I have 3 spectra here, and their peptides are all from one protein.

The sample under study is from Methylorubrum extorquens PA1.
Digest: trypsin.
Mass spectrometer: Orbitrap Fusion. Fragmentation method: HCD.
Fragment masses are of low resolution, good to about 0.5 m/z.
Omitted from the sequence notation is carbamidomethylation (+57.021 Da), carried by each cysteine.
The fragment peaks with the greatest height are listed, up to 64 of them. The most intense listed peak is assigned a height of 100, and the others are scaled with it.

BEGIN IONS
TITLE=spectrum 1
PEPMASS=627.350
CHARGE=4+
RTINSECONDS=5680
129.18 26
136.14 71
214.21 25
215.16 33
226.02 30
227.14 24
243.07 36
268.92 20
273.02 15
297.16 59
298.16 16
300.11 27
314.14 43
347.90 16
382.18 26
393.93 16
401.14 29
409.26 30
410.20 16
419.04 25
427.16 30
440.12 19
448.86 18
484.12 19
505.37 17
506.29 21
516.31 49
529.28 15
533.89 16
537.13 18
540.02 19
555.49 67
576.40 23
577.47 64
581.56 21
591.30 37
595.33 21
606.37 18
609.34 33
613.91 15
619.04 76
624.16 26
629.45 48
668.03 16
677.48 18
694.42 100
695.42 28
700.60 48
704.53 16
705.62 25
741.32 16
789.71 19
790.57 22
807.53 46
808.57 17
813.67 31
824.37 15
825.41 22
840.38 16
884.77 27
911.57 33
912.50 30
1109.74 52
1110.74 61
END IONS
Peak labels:
* 136.14 = imm. Y
* 297.16 = b3-NH3
* 314.14 = b3
* 409.26 = b4-H2O
* 427.16 = b4
* 506.29 = b5-H2O
* 516.31 = y4
* 555.49 = y10²⁺
* 595.33 = b6
* 629.45 = y5
* 694.42 = b7
* 695.42 = b7 13C
* 700.60 = y6
* 807.53 = b8
* 808.57 = b8 13C
* 813.67 = y7
* 1109.74 = y10
Candidate: QGQIPAVIYGGNQAPQAIAIDLIR
Reliability: very high

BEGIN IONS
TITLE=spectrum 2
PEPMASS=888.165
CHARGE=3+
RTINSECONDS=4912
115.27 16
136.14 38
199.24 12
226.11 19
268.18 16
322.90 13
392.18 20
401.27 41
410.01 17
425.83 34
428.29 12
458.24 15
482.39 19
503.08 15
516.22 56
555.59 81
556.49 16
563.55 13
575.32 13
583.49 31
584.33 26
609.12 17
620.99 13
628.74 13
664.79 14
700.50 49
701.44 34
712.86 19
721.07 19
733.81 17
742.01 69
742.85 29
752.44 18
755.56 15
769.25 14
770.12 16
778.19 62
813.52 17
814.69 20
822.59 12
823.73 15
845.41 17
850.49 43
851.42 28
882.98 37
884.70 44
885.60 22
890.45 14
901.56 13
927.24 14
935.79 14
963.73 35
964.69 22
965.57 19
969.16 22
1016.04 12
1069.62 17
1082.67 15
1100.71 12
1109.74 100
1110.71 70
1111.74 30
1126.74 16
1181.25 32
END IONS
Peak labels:
* 136.14 = imm. Y
* 268.18 = b2-NH3
* 401.27 = y3
* 425.83 = b8²⁺
* 482.39 = b9²⁺
* 516.22 = y4
* 555.59 = y10²⁺
* 583.49 = b5
* 620.99 = b12²⁺
* 700.50 = y6
* 742.01 = b14²⁺
* 813.52 = y7
* 822.59 = a8
* 850.49 = b8 or y16²⁺
* 884.70 = y8
* 885.60 = y8 13C
* 890.45 = b17²⁺
* 963.73 = b9
* 964.69 = b9 13C
* 1109.74 = y10
* 1110.71 = y10 13C
* 1126.74 = b10
Candidate: RQGQIPAVIYGGNQAPQAIAIDLIR
Reliability: very high

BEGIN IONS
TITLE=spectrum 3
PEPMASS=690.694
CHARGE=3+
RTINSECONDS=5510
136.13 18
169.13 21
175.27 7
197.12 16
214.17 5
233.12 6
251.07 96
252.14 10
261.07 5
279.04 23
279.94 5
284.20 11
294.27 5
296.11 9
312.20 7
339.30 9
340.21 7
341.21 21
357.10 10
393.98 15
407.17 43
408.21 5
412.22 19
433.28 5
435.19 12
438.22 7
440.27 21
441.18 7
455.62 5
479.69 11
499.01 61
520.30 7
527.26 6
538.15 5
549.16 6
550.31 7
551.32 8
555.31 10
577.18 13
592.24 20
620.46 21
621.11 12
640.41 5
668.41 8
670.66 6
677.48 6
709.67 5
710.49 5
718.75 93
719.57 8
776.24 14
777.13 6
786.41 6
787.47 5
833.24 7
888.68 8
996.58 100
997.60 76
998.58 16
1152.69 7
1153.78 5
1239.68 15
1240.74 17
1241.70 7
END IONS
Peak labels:
* 136.13 = imm. Y
* 175.27 = y1
* 251.07 = a2
* 261.07 = b2-H2O
* 279.04 = b2
* 393.98 = y6²⁺
* 407.17 = b3
* 408.21 = b3 13C
* 435.19 = y3
* 499.01 = y8²⁺
* 520.30 = b4
* 550.31 = y4
* 555.31 = y15³⁺
* 577.18 = y10²⁺ or b11-H2O²⁺
* 620.46 = y11²⁺
* 718.75 = y13²⁺
* 776.24 = y14²⁺
* 786.41 = y6
* 996.58 = y8
* 997.60 = y8 13C
* 1152.69 = y10
* 1153.78 = y10 13C
* 1239.68 = y11
Candidate: DYQLDPVSGVPLHVDFLR
Reliability: very high

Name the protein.
Large ribosomal subunit protein bL25 (rplY, A9W5L4).

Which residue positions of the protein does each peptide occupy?
RQGQIPAVIYGGNQAPQAIAIDLIR (25-49), QGQIPAVIYGGNQAPQAIAIDLIR (26-49), DYQLDPVSGVPLHVDFLR (79-96).

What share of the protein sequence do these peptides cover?
43 of 228 residues; coverage 19%.